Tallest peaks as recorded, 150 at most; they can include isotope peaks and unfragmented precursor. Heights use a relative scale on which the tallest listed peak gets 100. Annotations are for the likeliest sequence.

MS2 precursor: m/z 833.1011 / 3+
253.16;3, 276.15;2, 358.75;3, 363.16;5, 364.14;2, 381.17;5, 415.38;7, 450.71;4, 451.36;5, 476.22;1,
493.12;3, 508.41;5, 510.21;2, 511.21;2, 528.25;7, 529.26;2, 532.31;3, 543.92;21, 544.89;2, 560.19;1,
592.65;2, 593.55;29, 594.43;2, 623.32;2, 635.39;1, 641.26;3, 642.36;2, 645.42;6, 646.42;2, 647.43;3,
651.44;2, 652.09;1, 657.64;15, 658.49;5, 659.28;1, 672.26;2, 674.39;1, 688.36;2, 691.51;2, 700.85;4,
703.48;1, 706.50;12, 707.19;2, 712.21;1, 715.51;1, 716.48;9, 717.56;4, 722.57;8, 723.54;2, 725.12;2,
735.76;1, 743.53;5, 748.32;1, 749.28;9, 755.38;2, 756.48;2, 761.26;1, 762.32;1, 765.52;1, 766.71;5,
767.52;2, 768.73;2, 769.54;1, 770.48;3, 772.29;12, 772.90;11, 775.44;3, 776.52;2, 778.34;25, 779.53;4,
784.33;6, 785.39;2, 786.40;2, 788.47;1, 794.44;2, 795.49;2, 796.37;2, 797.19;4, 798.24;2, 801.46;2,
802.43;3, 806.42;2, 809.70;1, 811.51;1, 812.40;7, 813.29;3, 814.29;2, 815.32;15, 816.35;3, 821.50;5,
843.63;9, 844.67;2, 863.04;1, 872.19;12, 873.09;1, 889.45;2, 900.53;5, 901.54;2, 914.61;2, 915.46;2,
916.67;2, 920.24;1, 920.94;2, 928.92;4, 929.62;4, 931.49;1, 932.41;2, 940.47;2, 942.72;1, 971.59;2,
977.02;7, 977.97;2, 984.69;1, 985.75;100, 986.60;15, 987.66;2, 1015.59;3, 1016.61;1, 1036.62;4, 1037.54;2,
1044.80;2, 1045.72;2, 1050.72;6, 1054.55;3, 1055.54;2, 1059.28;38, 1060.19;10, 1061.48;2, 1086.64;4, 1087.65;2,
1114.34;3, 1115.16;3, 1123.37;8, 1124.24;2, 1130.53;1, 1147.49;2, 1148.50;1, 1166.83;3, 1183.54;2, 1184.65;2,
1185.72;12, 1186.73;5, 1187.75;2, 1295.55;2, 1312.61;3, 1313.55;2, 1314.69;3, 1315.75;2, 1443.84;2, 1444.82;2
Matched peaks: y2 +SF = 253.16 | y3 +Q = 381.17 | y4 +F = 528.25 | y5 +L = 641.26 | y6 +N = 755.38 | y7 +G = 812.40 | y8 +Q = 940.47 | y9 +N = 1054.55 | y10 +E = 1183.54 | y11 +E = 1312.61 | b2 +(tmtpro)-QV = 532.31 | b3 +I = 645.42 | b4 +A = 716.48 | b6 +LA = 900.53 | b7 +D = 1015.59 | b8 +A = 1086.64 | b8^2+ = 543.92 | b9 +V = 1185.72 | b9^2+ = 593.55 | b10 +E = 1314.69 | b11 +E = 1443.84 | b11^2+ = 722.57 | b13^2+ +NQ = 843.63 | b14^2+ +G = 872.19 | b16^2+ +NL = 985.75 | b17^2+ +F = 1059.28 | y3-18 = 363.16 | y7-18 = 794.44 | y3-18 iso1 = 364.14 | y4 iso1 = 529.26 | y5 iso1 = 642.36 | b3 iso1 = 646.42 | b4 iso1 = 717.56 | y7 iso1 = 813.29 | b6 iso1 = 901.54 | b7 iso1 = 1016.61 | y9 iso1 = 1055.54 | b8 iso1 = 1087.65 | y10 iso1 = 1184.65 | b9 iso1 = 1186.73 | y11 iso1 = 1313.55 | b10 iso1 = 1315.75 | b11 iso1 = 1444.82
Sequences that fit:
  (tmtpro)-QVIALADAVEENQGNLFQSF (0.90)
Modified residues: a TMTpro tag on the N-terminus
Calculated monoisotopic mass: 2496.2821 Da
Error: -0.3 ppm
Neutral mass: 2496.281 Da
Peptide ends: one end was not made by the enzyme

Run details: This one is from Homo sapiens. The proteins were cleaved with trypsin. Spectra were recorded on Orbitrap Eclipse using CID fragmentation. Fragment m/z values are accurate only to about 0.5.